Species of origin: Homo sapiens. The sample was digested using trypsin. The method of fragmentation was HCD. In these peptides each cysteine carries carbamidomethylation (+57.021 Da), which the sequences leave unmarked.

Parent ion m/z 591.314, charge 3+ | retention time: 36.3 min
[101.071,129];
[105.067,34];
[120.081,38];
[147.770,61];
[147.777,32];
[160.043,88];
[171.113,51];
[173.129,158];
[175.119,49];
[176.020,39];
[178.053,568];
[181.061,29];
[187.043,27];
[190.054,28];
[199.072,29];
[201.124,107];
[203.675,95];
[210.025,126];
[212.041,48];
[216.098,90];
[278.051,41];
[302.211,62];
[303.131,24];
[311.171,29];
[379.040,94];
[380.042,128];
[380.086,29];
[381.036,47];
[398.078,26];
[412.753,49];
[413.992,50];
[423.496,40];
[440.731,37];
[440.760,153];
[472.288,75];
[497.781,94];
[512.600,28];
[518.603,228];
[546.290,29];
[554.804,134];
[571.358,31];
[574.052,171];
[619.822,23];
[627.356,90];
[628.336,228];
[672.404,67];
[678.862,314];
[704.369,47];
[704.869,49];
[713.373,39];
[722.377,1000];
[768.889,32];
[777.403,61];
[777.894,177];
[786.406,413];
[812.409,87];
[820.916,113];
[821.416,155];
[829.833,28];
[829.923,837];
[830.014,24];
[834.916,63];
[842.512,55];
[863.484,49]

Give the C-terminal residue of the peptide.
That is arginine (R).

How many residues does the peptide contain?
It has 16 residues.

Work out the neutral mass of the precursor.
1770.920 Da, from (m/z − 1.00728) × 3.

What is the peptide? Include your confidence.
1. ISQSTFNNPRPGQLGR | 99%

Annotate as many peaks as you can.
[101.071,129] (imm(Q));
[105.067,34] (?);
[120.081,38] (imm(F));
[147.770,61] (?);
[147.777,32] (?);
[160.043,88] (?);
[171.113,51] (int LG);
[173.129,158] (a2);
[175.119,49] (y1);
[176.020,39] (?);
[178.053,568] (?);
[181.061,29] (?);
[187.043,27] (?);
[190.054,28] (?);
[199.072,29] (?);
[201.124,107] (b2);
[203.675,95] (?);
[210.025,126] (?);
[212.041,48] (?);
[216.098,90] (int SQ);
[278.051,41] (?);
[302.211,62] (?);
[303.131,24] (int SQS);
[311.171,29] (b3-H2O);
[379.040,94] (?);
[380.042,128] (?);
[380.086,29] (?);
[381.036,47] (?);
[398.078,26] (?);
[412.753,49] (?);
[413.992,50] (?);
[423.496,40] (?);
[440.731,37] (?);
[440.760,153] (y8++);
[472.288,75] (?);
[497.781,94] (y9++);
[512.600,28] (?);
[518.603,228] (?);
[546.290,29] (y10-NH3++);
[554.804,134] (y10++);
[571.358,31] (?);
[574.052,171] (?);
[619.822,23] (y11-NH3++);
[627.356,90] (y6);
[628.336,228] (y11++);
[672.404,67] (?);
[678.862,314] (y12++);
[704.369,47] (?);
[704.869,49] (?);
[713.373,39] (y13-H2O++);
[722.377,1000] (y13++);
[768.889,32] (?);
[777.403,61] (y14-H2O++);
[777.894,177] (y14-NH3++);
[786.406,413] (y14++);
[812.409,87] (?);
[820.916,113] (y15-H2O++);
[821.416,155] (y15-NH3++);
[829.833,28] (?);
[829.923,837] (y15++);
[830.014,24] (?);
[834.916,63] (?);
[842.512,55] (?);
[863.484,49] (y8-NH3)

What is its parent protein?
Nuclear receptor coactivator 2 (NCOA2, Q15596), residues 865 to 880.

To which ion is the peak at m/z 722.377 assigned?
The ion at m/z 722.377 is y13++, corresponding to the last 13 residues (STFNNPRPGQLGR), charge 2+.

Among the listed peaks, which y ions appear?
y1, y6, y8, y9, y10, y11, y12, y13, y14 and y15.